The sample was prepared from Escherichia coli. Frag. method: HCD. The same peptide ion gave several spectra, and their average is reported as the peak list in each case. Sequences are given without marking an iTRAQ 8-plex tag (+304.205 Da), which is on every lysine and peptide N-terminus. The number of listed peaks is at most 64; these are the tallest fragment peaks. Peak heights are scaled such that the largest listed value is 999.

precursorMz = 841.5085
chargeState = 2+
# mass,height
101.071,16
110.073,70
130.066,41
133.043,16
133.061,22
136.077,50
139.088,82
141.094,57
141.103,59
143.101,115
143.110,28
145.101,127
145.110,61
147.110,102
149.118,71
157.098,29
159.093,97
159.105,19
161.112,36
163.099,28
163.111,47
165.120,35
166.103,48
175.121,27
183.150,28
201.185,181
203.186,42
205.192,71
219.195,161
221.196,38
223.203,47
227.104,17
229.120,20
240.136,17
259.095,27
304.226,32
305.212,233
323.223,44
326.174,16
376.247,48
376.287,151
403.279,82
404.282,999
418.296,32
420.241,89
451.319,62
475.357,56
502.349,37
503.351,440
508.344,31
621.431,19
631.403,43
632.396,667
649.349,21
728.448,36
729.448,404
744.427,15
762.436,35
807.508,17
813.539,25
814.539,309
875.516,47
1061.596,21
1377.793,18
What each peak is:
  451.32 y1
  508.34 y2
  621.43 y3
  807.51 y4
  420.24 b1
  649.35 b4
  762.44 b5
  875.52 b6
  1061.60 b7
  744.43 b5-H2O
  159.09 immonium W
  305.21 intact tag
Best candidate: DAGTLLWLGK
Conf.: 90%
Modifications: only the fixed ones; Elemental formula: C64[13C]14H128N18[15N]2O20; Monoisotopic mass: 1681.0024 Da; Bond coverage: 7 of 9; Protein match: Ribose import ATP-binding protein RbsA (rbsA, P04983); Order not shown by the fragments: A2-T4